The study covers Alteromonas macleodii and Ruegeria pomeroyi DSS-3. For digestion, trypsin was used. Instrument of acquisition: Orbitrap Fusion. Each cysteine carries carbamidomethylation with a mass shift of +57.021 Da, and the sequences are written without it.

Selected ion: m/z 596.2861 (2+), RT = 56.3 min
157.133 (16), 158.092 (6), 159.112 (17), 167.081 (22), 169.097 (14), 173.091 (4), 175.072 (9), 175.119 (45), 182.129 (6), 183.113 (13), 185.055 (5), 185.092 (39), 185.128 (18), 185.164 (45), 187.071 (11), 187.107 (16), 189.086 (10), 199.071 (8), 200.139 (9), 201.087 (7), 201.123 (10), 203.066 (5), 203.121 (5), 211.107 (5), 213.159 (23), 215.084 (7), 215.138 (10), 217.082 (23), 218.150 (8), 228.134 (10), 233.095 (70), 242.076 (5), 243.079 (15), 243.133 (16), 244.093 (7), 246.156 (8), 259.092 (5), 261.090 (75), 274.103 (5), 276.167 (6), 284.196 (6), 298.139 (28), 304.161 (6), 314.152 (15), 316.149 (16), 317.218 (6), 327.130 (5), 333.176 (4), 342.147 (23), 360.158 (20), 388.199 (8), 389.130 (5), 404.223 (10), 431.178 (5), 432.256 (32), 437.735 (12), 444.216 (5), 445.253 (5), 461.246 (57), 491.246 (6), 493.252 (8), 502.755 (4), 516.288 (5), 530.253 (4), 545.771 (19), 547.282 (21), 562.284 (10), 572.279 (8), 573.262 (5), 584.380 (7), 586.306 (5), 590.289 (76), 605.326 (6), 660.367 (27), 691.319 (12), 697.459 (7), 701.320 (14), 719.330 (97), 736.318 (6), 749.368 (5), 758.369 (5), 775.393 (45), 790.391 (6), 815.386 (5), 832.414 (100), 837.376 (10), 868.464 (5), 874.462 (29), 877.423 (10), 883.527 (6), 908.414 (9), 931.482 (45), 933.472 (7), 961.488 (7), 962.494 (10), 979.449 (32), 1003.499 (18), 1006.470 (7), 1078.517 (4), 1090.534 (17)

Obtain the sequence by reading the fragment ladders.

The precursor, m/z 596.2861 with charge state 2+, has neutral mass 1190.558 Da.

y series, read from the C-terminus, starting from water plus a proton (19.018):
y1 175.119: +156.101 = R
y2 246.156: +71.037 = A
y4 404.223: +158.067 = a gap that could be A + S, or G + T
y5 461.246: +57.023 = G
y6 590.289: +129.043 = E
y7 719.330: +129.041 = E
y8 832.414: +113.084 = L/I
y9 931.482: +99.068 = V
Difference between MH+ and the last y ion: 260.08 = a gap that could be E + M

b ions, from the N-terminus, starting at a proton (1.007):
b2 261.090: +260.083 = a gap that could be E + M
b3 360.158: +99.068 = V

Result: (260.083 Da)VLEEG(158.067 Da)AR, incomplete where a mass is shown. Mass does not tell L from I, so L stands for either.

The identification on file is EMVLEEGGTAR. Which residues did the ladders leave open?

EM accounts for the 260.083 gap (calc. 260.083).
GT accounts for the 158.067 gap (calc. 158.069).
The whole peptide comes to 1190.560 Da, against 1190.558 measured.

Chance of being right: 0.99
Interpreted peaks:
m/z 158.092: y1-NH3
m/z 173.091: internal TA
m/z 175.119: y1
m/z 185.164: internal VL-CO
m/z 187.071: internal EG
m/z 213.159: internal VL
m/z 215.138: internal LE-CO
m/z 233.095: a2
m/z 243.079: b2-H2O
m/z 243.133: internal LE
m/z 244.093: internal EGG
m/z 246.156: y2
m/z 259.092: internal EE
m/z 261.090: b2
m/z 342.147: b3-H2O
m/z 360.158: b3
m/z 404.223: y4
m/z 444.216: y5-NH3
m/z 461.246: y5
m/z 572.279: y6-H2O
m/z 573.262: y6-NH3
m/z 590.289: y6
m/z 701.320: y7-H2O
m/z 719.330: y7
m/z 815.386: y8-NH3
m/z 832.414: y8
m/z 931.482: y9